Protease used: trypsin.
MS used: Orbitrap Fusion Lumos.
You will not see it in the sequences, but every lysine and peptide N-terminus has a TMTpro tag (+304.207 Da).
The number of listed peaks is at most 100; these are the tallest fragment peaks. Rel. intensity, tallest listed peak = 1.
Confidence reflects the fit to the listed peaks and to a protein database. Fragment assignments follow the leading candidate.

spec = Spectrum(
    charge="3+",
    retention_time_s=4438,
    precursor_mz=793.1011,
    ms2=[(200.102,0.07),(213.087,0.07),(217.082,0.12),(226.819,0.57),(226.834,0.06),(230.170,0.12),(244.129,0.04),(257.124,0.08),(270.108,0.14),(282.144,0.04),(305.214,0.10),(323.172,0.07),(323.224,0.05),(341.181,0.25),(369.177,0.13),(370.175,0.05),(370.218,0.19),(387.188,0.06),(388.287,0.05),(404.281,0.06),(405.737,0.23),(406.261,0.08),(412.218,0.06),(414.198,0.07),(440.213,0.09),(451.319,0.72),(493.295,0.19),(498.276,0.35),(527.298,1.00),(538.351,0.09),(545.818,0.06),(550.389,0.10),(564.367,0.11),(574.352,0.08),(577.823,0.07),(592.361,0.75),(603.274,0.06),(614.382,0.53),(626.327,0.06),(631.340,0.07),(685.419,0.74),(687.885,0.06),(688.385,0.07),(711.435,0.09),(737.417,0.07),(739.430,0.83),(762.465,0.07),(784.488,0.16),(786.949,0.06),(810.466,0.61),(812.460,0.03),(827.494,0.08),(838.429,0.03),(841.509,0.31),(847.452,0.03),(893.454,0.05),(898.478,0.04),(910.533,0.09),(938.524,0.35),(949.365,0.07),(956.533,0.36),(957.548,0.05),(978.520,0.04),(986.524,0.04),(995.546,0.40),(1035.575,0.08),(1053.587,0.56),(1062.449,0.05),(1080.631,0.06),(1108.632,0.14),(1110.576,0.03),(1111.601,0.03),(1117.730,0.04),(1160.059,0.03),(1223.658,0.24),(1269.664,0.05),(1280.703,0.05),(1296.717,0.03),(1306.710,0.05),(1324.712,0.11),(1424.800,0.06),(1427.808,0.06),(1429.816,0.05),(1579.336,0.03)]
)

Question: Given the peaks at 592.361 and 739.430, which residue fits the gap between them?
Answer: The gap amounts to 147.069; the matching residue is phenylalanine (F) at residue mass 147.068.

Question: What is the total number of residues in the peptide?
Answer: Peptide length = 17 residues.

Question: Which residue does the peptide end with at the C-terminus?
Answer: K, lysine.

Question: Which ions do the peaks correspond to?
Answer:
200.102  AQ internal
213.087  PN[+0.9840] internal
217.082  DT internal
257.124  AQG internal
270.108  PN[+0.9840]G internal
305.214  intact tag
369.177  PN[+0.9840]GV internal
387.188  GLDT internal
406.261  b1
414.198  QGLD internal
440.213  PN[+0.9840]GVA internal
451.319  y1
493.295  b2
527.298  y7^2
564.367  a3
574.352  b3-H2O
577.823  y8^2
592.361  b3
603.274  PN[+0.9840]GVAY internal
614.382  y2
626.327  y9-H2O^2
685.419  y3
711.435  a4
739.430  b4
784.488  y4
810.466  b5
841.509  y5
910.533  a6
938.524  b6
956.533  y6
978.520  b7-NH3
986.524  y16^2
995.546  b7
1053.587  y7
1080.631  a8
1108.632  b8
1223.658  b9
1269.664  y9
1296.717  a10
1324.712  b10

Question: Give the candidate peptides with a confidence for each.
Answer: TSVFAQGLDTPN[+0.9840]GVAYK
Confidence in the match: high, 99%

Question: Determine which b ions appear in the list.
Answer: b1, b2, b3, b4, b5, b6, b7, b8, b9 and b10.

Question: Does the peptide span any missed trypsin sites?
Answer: No site was missed.

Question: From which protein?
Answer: L-sorbosone dehydrogenase (sndH, Q6MP75), residues 73 to 89.

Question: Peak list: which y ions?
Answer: y1, y2, y3, y4, y5, y6, y7, y8, y9 and y16.